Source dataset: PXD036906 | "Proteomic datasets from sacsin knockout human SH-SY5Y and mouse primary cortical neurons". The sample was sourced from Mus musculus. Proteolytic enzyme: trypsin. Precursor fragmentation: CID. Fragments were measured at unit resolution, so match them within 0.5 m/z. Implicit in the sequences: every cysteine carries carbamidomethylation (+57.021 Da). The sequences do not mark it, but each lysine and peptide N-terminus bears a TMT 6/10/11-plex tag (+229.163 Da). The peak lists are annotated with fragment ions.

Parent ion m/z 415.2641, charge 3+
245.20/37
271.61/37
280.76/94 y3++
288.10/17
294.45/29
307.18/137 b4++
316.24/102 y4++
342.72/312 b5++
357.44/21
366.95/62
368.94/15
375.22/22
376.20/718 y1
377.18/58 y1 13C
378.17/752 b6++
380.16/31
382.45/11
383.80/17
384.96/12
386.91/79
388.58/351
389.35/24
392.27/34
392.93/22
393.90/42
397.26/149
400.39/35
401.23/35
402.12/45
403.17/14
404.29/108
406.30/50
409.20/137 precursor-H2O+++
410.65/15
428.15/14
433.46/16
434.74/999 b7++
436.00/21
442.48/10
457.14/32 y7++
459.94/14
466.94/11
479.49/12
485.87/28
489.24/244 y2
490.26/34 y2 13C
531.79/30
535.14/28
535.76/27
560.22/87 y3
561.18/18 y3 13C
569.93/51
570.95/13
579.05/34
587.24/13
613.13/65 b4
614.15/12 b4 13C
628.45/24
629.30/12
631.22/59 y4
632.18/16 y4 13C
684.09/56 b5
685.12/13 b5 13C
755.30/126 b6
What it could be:
1) TNPAAALK	99%
PTMs: only the fixed ones
Monoisotopic mass: 1242.7702 Da
Precursor error: +0.2 ppm
Bonds covered: 5 of 7
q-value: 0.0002
Neutral mass: 1242.770 Da
Residues whose order the peaks leave open: N2-A4